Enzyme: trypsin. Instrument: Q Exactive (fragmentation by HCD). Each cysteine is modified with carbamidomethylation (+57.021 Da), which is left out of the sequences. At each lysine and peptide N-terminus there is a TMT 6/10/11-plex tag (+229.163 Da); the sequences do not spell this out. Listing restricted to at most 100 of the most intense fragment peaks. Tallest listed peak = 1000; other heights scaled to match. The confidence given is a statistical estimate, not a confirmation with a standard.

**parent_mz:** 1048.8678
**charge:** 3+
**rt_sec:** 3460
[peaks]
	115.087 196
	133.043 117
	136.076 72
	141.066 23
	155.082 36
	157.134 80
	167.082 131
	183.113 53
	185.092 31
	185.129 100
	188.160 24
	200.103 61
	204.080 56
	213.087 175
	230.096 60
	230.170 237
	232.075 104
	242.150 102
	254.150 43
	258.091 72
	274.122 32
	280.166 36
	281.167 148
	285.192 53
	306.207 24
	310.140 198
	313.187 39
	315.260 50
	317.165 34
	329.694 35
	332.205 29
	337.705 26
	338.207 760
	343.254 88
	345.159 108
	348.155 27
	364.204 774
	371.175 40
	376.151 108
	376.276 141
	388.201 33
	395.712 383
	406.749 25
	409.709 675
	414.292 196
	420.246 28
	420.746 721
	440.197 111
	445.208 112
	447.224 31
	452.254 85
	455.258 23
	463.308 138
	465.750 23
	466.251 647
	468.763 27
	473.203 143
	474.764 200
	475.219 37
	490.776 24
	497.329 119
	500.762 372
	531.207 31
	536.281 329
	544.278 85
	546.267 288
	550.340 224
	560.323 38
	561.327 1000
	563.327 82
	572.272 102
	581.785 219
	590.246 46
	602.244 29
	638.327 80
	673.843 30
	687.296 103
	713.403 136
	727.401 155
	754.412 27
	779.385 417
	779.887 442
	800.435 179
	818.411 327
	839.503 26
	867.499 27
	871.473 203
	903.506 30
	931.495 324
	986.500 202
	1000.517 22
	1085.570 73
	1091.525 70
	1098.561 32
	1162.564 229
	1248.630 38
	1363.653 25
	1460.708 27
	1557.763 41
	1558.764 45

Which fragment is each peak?
376.28 = y1 | 463.31 = y2 | 550.34 = y3 | 713.40 = y4 | 800.44 = y5 | 871.47 = y6 | 986.50 = y7 | 1085.57 = y8 | 1248.63 = y9 | 1363.65 = y10 | 1460.71 = y11 | 1557.76 = y12 | 779.39 = y12(2+) | 343.25 = b1 | 414.29 = b2 | 561.33 = b3 | 818.41 = b5 | 931.50 = b6 | 1091.53 = b7 | 1162.56 = b8 | 497.33 = b3-CH4SO | 754.41 = b5-CH4SO | 867.50 = b6-CH4SO | 1098.56 = b8-CH4SO | 315.26 = a1 | 200.10 = int(AGA) | 242.15 = int(IAG) | 310.14 = int(PPD) | 313.19 = int(AIAG) | 345.16 = int(LCA) | 371.18 = int(PCL) | 376.15 = int(PDY) | 473.20 = int(PPDY) | 475.22 = int(PDYV) | 531.21 = int(PCLC) | 572.27 = int(PPDYV) | 590.25 = int(PDYVD) | 602.24 = int(PCLCA) | 687.30 = int(PPDYVD) | 133.04 = imm. C(cam) | 136.08 = imm. Y | 230.17 = intact tag | 779.89 = y12(2+) 13C | 1558.76 = y12 13C

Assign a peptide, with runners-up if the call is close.
IAM[Oxidation]PCLCAIAGALPPDYVDASYSSK
Probability: 0.99

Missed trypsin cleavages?
Missed cleavages: none.

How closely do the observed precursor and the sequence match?
That is an error of +2.2 ppm, since the calculated m/z is 1048.8655.

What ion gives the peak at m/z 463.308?
The peak at m/z 463.308 is y2: the last 2 residues (SK), charge 1+.